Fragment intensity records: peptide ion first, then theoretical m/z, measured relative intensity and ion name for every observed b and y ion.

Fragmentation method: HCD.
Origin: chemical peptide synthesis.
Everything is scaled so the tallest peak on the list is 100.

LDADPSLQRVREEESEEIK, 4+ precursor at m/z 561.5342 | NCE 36
> 147.113 (rel. int. 35) (y1)
> 229.118 (rel. int. 24) (b2)
> 260.197 (rel. int. 29) (y2)
> 300.155 (rel. int. 1) (b3)
> 389.239 (rel. int. 2) (y3)
> 415.182 (rel. int. 2) (b4)
> 548.293 (rel. int. 2) (b10 2+)
> 605.314 (rel. int. 4) (y5)
> 610.318 (rel. int. 100) (y15 3+)
> 648.660 (rel. int. 2) (y16 3+)
> 672.340 (rel. int. 15) (y17 3+)
> 710.682 (rel. int. 24) (y18 3+)
> 712.351 (rel. int. 2) (b7)
> 819.908 (rel. int. 1) (b14 2+)
> 863.399 (rel. int. 1) (y7)
> 866.447 (rel. int. 1) (y14 2+)
> 914.974 (rel. int. 5) (y15 2+)
> 992.466 (rel. int. 4) (b17 2+)

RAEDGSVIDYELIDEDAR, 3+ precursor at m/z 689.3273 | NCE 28
> 175.119 (rel. int. 9) (y1)
> 246.156 (rel. int. 45) (y2)
> 361.183 (rel. int. 9) (y3)
> 414.714 (rel. int. 10) (b8 2+)
> 472.228 (rel. int. 37) (b9 2+)
> 490.226 (rel. int. 15) (y4)
> 605.253 (rel. int. 97) (y5)
> 715.337 (rel. int. 96) (b7)
> 718.337 (rel. int. 100) (y6)
> 828.421 (rel. int. 45) (b8)
> 831.421 (rel. int. 87) (y7)
> 943.448 (rel. int. 93) (b9)
> 960.463 (rel. int. 41) (y8)
> 1106.511 (rel. int. 19) (b10)
> 1123.527 (rel. int. 17) (y9)
> 1235.554 (rel. int. 52) (b11)
> 1238.554 (rel. int. 19) (y10)

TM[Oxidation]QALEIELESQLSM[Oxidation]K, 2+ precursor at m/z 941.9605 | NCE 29
> 249.090 (rel. int. 70) (b2)
> 294.148 (rel. int. 11) (y2)
> 377.149 (rel. int. 70) (b3)
> 381.180 (rel. int. 48) (y3)
> 448.186 (rel. int. 100) (b4)
> 494.264 (rel. int. 31) (y4)
> 561.270 (rel. int. 30) (b5)
> 622.323 (rel. int. 7) (y5)
> 690.313 (rel. int. 29) (b6)
> 709.355 (rel. int. 46) (y6)
> 803.397 (rel. int. 11) (b7)
> 838.398 (rel. int. 26) (y7)
> 951.482 (rel. int. 35) (y8)
> 1080.524 (rel. int. 86) (y9)
> 1193.608 (rel. int. 73) (y10)
> 1322.651 (rel. int. 66) (y11)
> 1435.735 (rel. int. 53) (y12)
> 1506.772 (rel. int. 12) (y13)